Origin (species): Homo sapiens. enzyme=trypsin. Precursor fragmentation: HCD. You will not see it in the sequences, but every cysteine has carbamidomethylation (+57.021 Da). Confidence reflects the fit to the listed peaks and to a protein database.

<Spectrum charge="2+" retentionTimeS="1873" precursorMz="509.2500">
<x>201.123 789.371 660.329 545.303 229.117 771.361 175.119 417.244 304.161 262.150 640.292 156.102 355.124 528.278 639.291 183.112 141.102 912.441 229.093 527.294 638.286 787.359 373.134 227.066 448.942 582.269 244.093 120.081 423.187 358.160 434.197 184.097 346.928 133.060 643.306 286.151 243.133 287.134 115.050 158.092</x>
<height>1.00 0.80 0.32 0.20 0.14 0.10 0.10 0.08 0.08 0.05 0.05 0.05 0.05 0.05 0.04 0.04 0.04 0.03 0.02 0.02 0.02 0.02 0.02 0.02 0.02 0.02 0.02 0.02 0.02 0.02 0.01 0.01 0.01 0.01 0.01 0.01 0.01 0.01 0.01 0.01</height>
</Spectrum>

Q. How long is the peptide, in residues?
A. A total of 8 residues.

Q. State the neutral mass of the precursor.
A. Take the m/z, subtract 1.00728, multiply what remains by 2, and you get 1016.485 Da.

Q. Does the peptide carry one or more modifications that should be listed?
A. Yes, modified as follows: deamidation on Q3.

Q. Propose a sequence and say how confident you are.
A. DIQ[Deamidated]DQLER
How sure: 90%

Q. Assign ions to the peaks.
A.
  158.09 y1-NH3+
  175.12 y1+
  201.12 a2+
  229.12 b2+
  243.13 internal IQ[Deamidated]
  244.09 internal DQ
  286.15 y2-H2O+
  287.13 y2-NH3+
  304.16 y2+
  358.16 b3+
  373.13 internal Q[Deamidated]DQ
  417.24 y3+
  527.29 y4-H2O+
  528.28 y4-NH3+
  545.30 y4+
  643.31 y5-NH3+
  660.33 y5+
  771.36 y6-H2O+
  789.37 y6+

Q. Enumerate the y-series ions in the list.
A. y1, y2, y3, y4, y5 and y6.

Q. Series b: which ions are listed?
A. b2 and b3.